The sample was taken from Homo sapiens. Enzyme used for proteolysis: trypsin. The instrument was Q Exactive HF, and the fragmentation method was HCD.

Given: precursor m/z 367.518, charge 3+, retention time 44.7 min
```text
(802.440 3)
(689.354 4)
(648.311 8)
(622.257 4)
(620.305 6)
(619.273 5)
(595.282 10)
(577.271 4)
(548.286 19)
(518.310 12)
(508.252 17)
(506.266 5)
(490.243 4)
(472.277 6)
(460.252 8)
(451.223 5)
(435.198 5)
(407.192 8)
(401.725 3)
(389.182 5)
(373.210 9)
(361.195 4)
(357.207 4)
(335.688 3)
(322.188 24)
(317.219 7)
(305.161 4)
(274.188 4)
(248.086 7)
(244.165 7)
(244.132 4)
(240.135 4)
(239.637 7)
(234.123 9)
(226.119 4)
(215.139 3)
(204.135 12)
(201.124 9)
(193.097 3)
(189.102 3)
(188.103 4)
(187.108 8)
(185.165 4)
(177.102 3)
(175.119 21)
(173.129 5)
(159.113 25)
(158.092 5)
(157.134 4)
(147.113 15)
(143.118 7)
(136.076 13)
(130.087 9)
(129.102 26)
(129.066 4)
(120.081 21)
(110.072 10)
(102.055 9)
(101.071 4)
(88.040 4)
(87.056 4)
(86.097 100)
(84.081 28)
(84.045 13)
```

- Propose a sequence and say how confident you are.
  DKYVSGEFR, 0.99

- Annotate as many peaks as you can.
  84.05,E-H2O immonium
84.08,K-NH3 immonium
88.04,a1
102.06,E immonium
120.08,F immonium
136.08,Y immonium
158.09,y1-NH3
175.12,y1
226.12,y3++
244.13,b2
305.16,y2-NH3
322.19,y2
389.18,b3-H2O
407.19,b3
490.24,y4-H2O
506.27,b4
508.25,y4
577.27,y5-H2O
595.28,y5

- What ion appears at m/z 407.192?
  m/z 407.192: b3, the first 3 residues (DKY), charge 1+.

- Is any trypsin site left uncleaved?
  Missed sites: 1, after K2.

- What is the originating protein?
  Serine/threonine-protein kinase RIO1 (RIOK1, Q9BRS2), residues 221 to 229.

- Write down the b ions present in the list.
  b2, b3 and b4.